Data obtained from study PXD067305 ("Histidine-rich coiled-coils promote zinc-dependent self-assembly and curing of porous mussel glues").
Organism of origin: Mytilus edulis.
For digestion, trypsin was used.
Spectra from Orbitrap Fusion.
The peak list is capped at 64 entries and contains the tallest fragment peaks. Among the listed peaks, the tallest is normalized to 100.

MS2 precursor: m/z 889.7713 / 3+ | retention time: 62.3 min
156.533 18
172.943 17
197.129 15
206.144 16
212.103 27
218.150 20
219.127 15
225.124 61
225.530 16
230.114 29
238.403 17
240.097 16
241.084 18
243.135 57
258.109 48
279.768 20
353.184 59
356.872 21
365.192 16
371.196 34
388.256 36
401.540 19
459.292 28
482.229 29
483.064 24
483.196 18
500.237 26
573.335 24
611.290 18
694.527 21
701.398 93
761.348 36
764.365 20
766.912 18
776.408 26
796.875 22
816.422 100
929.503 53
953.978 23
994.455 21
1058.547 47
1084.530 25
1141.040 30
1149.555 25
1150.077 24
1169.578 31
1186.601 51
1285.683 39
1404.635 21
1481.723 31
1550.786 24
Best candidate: [Formyl]-LTQENFDLQHQVQELDGANAGLAK
Estimated confidence: moderate, 75%
Could also be: LT[Formyl]QENFDLQHQVQELDGANAGLAK, very low, 10%
The doubt is over which residue is modified.
Organism: Mytilus edulis
Neutral mass: 2666.292 Da
Identified fragments (best match): 212.10 [internal TQ-H2O], 218.15 [y2], 225.12 [b2-H2O], 230.11 [internal TQ], 240.10 [internal QE-H2O], 243.14 [b2], 258.11 [internal QE], 353.18 [b3-H2O], 365.19 [internal HQV], 371.20 [b3], 388.26 [y4], 459.29 [y5], 482.23 [b4-H2O], 500.24 [b4], 573.34 [y6], 701.40 [y8], 761.35 [b6], 796.88 [b13-NH3++], 816.42 [y9], 929.50 [y10], 953.98 [y18++], 1058.55 [y11], 1084.53 [y20++], 1169.58 [y12-NH3], 1186.60 [y12], 1285.68 [y13], 1481.72 [b12], 1550.79 [y15]